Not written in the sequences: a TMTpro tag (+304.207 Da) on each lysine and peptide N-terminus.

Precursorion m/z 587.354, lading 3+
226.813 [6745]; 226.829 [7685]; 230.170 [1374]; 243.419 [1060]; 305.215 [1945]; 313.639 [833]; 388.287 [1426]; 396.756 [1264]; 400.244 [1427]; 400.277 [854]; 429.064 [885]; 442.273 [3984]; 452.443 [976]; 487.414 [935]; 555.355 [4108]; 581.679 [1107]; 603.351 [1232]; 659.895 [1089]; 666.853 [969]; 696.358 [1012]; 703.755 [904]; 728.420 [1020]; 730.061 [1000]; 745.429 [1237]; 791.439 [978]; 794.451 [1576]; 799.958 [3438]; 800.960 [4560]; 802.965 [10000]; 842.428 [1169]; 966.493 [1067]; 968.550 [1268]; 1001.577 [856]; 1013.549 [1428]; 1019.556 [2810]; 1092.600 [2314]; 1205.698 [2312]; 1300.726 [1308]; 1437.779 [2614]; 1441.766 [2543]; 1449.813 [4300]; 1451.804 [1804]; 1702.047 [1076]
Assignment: HIIGQDNAKR, 0.90
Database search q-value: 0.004; Residues whose order the peaks leave open: G4-D6, N7-R10
Peak identities: cleaved tag = 305.22; y4(2+) = 396.76; b1 = 442.27; b2 = 555.36; parent-NH3(3+) = 581.68; y8(2+) = 603.35; y9(2+) = 659.90; b6 = 968.55; y7 = 1092.60; y8 = 1205.70

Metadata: Protein digestion was performed with trypsin. Acquisition was done on Orbitrap Fusion Lumos.